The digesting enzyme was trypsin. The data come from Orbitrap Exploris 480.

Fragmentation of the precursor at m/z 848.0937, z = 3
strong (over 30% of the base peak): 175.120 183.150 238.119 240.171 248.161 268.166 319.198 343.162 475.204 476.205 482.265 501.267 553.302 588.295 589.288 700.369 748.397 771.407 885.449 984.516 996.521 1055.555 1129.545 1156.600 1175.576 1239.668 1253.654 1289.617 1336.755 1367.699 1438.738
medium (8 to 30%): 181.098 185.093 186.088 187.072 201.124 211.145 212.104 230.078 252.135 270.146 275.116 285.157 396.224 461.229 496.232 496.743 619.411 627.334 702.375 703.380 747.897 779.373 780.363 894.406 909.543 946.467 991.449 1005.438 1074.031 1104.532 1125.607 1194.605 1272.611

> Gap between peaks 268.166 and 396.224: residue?
The match is glutamine (Q): gap 128.058, residue mass 128.059.

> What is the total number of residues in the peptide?
24 residues.

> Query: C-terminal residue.
The residue is lysine (K).

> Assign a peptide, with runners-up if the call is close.
GPIQN(deam)LDDHLANPTAVNAFAYATK - high, 90%

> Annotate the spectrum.
PI-CO internal (183.150), AN internal (186.088), PI internal (211.145), NP internal (212.104), a3 (240.171), y2 (248.161), PTA-H2O internal (252.135), b3 (268.166), PTA internal (270.146), AVN internal (285.157), y3 (319.198), b4 (396.224), y4 (482.265), b9^2 (496.232), y5 (553.302), b11^2 (588.295), y12^2 (627.334), y6 (700.369), y7 (771.407), y8 (885.449), y9 (984.516), b9 (991.449), y10 (1055.555), y20^2 (1074.031), b10 (1104.532), y21-NH3^2 (1129.545), y11 (1156.600), b11 (1175.576), y22^2 (1194.605), y12 (1253.654), b12 (1289.617), y13 (1367.699), y14 (1438.738)

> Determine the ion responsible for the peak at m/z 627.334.
The annotation at m/z 627.334 is y12^2, which stands for the last 12 residues (PTAVNAFAYATK), charge 2+.

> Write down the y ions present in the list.
y2, y3, y4, y5, y6, y7, y8, y9, y10, y11, y12, y13, y14, y20 and y22.